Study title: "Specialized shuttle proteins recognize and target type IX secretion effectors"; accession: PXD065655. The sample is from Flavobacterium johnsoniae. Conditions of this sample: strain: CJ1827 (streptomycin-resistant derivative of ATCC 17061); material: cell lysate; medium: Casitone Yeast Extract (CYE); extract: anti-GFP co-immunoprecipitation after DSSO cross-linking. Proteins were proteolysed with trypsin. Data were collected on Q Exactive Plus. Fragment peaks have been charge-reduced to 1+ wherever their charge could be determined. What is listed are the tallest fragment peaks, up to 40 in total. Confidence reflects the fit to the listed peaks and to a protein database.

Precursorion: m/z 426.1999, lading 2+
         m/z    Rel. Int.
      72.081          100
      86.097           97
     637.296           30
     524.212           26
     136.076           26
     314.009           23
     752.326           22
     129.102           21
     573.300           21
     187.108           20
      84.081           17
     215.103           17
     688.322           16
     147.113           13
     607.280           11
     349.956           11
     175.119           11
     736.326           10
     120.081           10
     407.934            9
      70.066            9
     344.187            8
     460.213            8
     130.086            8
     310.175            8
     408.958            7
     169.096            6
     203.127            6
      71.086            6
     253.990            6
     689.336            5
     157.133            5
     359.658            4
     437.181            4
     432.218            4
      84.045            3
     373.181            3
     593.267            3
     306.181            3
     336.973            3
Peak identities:
  175.119 y(1)
  437.181 y(3)
  524.212 y(4)
  637.296 y(5)
  752.326 y(6)
  215.103 b(2)
  373.181 y(3)-CH4SO
  460.213 y(4)-CH4SO
  573.300 y(5)-CH4SO
  688.322 y(6)-CH4SO
  310.175 b(3)-H2O
  187.108 a(2)
  72.081 immonium V
  86.097 immonium L/I
Proposed peptide: VDLSM[+15.9949]DR (99%)
Modified residues: oxidation on M5
Mass error: -0.3 ppm
Cleavages seen: 5 of 6
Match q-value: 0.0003
Taxon: Flavobacterium johnsoniae
Measured neutral mass: 850.385 Da
Residues whose order the peaks leave open: M5-D6